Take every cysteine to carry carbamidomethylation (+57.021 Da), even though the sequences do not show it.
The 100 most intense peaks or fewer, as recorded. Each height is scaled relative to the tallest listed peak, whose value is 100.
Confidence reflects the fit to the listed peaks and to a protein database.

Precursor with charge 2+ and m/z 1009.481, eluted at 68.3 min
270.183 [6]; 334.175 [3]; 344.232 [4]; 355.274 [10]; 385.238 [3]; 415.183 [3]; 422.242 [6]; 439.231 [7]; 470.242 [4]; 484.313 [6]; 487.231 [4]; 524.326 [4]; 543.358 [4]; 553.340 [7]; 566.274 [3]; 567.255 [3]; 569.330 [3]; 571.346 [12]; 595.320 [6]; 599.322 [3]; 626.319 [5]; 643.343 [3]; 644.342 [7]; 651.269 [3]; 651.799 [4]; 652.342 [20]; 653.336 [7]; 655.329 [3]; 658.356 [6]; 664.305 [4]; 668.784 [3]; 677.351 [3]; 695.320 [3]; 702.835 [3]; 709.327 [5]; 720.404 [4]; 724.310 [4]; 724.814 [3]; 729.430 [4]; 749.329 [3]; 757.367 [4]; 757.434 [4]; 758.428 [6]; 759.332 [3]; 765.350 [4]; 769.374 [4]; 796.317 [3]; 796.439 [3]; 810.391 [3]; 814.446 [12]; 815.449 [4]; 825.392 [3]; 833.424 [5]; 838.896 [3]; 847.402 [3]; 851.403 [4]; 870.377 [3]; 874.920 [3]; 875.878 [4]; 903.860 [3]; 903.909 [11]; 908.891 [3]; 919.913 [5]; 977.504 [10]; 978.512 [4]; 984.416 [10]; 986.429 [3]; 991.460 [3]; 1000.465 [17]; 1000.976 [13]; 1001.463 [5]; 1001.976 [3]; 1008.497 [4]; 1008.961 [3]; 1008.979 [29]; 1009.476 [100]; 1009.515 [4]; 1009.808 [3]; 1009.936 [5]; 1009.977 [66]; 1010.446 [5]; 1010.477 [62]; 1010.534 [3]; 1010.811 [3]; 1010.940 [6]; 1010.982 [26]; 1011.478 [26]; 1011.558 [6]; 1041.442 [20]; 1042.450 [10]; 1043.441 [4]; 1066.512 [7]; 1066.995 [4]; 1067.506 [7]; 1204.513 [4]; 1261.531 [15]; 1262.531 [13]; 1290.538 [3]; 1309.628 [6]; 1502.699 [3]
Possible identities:
1. LVGLTSWGYGCGDGGVYTR (prob. 50%)
2. IVGLTSWGYGCGDGGVYTR (prob. 50%)
I/L variants: identical fragment masses.
Precursor neutral mass: 2016.947 Da
Fragment ions (first sequence):
- 270.18: b3
- 439.23: y3
- 484.31: b5
- 553.34: b6-H2O
- 571.35: b6
- 595.32: y5
- 652.34: y6
- 724.31: y13++
- 724.81: y13++ 13C
- 729.43: a7
- 757.43: b7
- 796.44: b8-H2O
- 814.45: b8
- 815.45: b8 13C
- 977.50: b9
- 978.51: b9 13C
- 984.42: y9
- 1000.47: prec-H2O++
- 1009.48: prec++
- 1041.44: y10
- 1042.45: y10 13C
- 1204.51: y11
- 1261.53: y12
- 1262.53: y12 13C

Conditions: Taxonomy: Adineta vaga. Digestion protease: trypsin. The spectra were recorded on timsTOF Pro.